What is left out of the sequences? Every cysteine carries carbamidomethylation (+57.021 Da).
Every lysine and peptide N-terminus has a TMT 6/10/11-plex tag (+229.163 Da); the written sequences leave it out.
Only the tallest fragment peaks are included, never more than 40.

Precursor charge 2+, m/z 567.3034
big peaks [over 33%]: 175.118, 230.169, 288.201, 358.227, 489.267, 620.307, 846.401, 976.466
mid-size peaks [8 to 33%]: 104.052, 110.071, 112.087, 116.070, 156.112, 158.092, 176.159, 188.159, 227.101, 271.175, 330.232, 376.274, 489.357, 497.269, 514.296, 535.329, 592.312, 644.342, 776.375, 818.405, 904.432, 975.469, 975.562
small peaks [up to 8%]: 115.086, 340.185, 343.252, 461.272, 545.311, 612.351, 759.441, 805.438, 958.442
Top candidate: QMMPEIR (probable)
Formula: C45[13C]4H85N12[15N]O13S2
Monoisotopic mass: 1132.5936 Da
Precursor error: -1.2 ppm
Share of listed intensity explained: 69%
Bond coverage: 5 of 6
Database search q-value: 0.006
Measured neutral mass: 1132.592 Da
Fragment annotation: {"imm M": 104.052, "imm R-NH3": 112.087, "y_1-NH3": 158.092, "y_1": 175.118, "int PE": 227.101, "tag ion": 230.169, "y_2-NH3": 271.175, "y_2": 288.201, "a_1": 330.232, "int PEI": 340.185, "b_1": 358.227, "a_2": 461.272, "b_2": 489.267, "y_4-NH3": 497.269, "y_4": 514.296, "a_3": 592.312, "b_3": 620.307, "y_6": 776.375, "a_5": 818.405, "b_5": 846.401}

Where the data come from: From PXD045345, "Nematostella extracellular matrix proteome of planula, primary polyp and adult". This one is from Nematostella vectensis. Sample conditions: material: decellularized mesoglea (extracellular matrix). Cleavage enzyme: trypsin. Instrument = Q Exactive.